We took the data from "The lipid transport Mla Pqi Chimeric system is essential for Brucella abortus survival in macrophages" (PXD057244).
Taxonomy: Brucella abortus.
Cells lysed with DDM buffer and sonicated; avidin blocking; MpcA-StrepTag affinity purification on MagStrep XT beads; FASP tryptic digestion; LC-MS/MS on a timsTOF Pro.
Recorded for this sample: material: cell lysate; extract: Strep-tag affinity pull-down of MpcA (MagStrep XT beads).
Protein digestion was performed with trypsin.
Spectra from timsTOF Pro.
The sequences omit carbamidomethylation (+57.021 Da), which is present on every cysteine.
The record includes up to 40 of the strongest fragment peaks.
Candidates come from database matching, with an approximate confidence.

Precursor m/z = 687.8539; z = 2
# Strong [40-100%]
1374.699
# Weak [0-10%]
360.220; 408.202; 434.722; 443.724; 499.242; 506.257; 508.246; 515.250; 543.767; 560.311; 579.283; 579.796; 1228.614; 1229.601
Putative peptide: GREATQATAEAAAK 0.99
Mods: none | Elemental formula: C55H95N19O22 | Theoretical neutral mass: 1373.6899 Da | Mass error: +2.4 ppm | Explained intensity: 97% | Bonds covered: 7 of 13 | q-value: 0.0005 | Source protein: Arginine biosynthesis bifunctional protein ArgJ (argJ, Q57AV8)
Fragment ions:
360.220 → y4
560.311 → y6
515.250 → b5
408.202 → b8(2+)
443.724 → b9(2+)
508.246 → b10(2+)
543.767 → b11(2+)
579.283 → b12(2+)
1228.614 → b13
434.722 → b9-18(2+)
499.242 → b10-18(2+)
1374.699 → prec